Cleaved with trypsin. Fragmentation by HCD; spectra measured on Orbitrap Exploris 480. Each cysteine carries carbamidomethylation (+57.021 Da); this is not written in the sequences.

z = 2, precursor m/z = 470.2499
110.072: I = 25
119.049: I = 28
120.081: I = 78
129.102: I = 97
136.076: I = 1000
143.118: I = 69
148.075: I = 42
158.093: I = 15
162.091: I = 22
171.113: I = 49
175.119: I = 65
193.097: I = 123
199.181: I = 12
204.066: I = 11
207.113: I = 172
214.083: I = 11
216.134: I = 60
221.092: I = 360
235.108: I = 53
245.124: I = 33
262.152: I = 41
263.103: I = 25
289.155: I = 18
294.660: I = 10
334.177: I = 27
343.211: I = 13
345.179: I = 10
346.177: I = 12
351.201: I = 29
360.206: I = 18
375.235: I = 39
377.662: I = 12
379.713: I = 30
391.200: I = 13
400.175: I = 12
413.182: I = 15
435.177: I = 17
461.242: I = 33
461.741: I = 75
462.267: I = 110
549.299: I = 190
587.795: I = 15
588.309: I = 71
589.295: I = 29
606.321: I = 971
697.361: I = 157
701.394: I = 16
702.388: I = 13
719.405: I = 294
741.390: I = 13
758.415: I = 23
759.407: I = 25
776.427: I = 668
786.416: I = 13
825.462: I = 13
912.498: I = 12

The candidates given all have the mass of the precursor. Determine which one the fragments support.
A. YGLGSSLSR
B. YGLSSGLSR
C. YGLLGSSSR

YGLGSSLSR, candidate A. Matched b and y ions: 12 for A, 9 for B and 8 for C.

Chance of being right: 0.99
Fragment ions:
  136.08 immonium Y
  143.12 GL-CO internal
  158.09 y1-NH3
  171.11 GL internal
  175.12 y1
  193.10 a2
  221.09 b2
  245.12 y2-NH3
  262.15 y2
  294.66 y6-H2O^2
  334.18 b3
  345.18 LGSS internal
  351.20 y7-H2O^2
  360.21 y7^2
  375.24 y3
  379.71 y8-H2O^2
  391.20 b4
  461.24 prec-H2O^2
  462.27 y4
  549.30 y5
  588.31 y6-H2O
  589.30 y6-NH3
  606.32 y6
  701.39 y7-H2O
  719.41 y7
  758.42 y8-H2O
  759.41 y8-NH3
  776.43 y8